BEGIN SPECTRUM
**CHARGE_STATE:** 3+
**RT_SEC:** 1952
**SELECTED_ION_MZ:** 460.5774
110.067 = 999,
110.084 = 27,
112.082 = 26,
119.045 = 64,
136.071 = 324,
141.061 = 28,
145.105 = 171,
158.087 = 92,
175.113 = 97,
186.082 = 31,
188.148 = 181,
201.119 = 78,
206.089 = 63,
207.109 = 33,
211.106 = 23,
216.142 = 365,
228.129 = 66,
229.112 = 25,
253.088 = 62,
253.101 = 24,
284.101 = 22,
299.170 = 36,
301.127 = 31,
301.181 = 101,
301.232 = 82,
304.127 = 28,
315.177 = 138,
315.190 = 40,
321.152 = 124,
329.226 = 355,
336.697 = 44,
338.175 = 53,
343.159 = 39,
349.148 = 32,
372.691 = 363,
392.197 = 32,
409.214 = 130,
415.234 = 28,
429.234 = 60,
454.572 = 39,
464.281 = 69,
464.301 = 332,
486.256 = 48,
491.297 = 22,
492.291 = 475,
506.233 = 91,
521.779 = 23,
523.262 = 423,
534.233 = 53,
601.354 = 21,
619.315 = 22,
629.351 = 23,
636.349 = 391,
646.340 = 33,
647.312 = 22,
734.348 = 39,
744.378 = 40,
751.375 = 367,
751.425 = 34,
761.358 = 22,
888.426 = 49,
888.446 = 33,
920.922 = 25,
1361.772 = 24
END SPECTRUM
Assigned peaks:
mz,ion
409.214,y3
523.262,y4
636.349,y5
751.375,y6
888.426,y7
329.226,b2
492.291,b3
629.351,b4
315.177,b4^2
744.378,b5
372.691,b5^2
429.234,b6^2
486.256,b7^2
521.779,b8^2
321.152,y2-NH3
392.197,y3-NH3
506.233,y4-NH3
619.315,y5-NH3
734.348,y6-NH3
188.148,a1
301.232,a2
464.301,a3
601.354,a4
454.572,precursor-H2O^3
299.170,internal-LNA
301.127,internal-YH
343.159,internal-DLN
349.148,internal-NAY
Interpretation: [iTRAQ4plex]-ALYHDLNAYR
Assignment confidence: near certain
Formula: C60[13C]3H94N17[15N]O17; Bonds covered: 7 of 9; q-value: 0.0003; Measured neutral mass: 1378.710 Da

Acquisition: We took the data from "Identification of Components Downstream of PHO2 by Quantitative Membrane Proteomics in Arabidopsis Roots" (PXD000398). The origin of the sample is Arabidopsis thaliana. Sample conditions: material: root; fraction: SCX fraction 48. The digestion used trypsin. Note that the instrument was TripleTOF 5600.